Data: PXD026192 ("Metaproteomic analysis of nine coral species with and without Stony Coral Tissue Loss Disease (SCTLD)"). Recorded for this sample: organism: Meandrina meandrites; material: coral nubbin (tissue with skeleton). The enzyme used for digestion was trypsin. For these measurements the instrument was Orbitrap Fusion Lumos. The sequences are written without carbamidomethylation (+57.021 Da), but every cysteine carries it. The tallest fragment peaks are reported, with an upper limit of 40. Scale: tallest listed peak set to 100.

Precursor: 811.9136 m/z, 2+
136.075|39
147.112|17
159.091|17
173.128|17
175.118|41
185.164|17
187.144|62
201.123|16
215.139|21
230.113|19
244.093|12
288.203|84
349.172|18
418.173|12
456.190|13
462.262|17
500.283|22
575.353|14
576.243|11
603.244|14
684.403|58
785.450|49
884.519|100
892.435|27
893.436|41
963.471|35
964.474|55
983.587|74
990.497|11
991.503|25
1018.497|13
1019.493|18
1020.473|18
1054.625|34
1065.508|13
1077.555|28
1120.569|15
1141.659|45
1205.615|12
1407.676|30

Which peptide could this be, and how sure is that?
YGGGM[+15.9949]SAVVTPIADIR
Confidence in the match: 99%

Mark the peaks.
136.08 -> imm. Y | 173.13 -> internal-VT-CO | 175.12 -> y1 | 201.12 -> internal-VT | 288.20 -> y2 | 418.17 -> b5-CH4SO | 576.24 -> b7-CH4SO | 684.40 -> y6 | 785.45 -> y7 | 884.52 -> y8 | 983.59 -> y9 | 1054.63 -> y10 | 1141.66 -> y11

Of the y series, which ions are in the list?
y1, y2, y6, y7, y8, y9, y10 and y11.

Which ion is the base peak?
m/z 884.519 is labelled y8, which refers to the last 8 residues (VTPIADIR), charge 1+.

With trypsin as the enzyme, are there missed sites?
Missed cleavages: none.

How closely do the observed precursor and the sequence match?
We calculate m/z 811.9140, so the error is -0.5 ppm.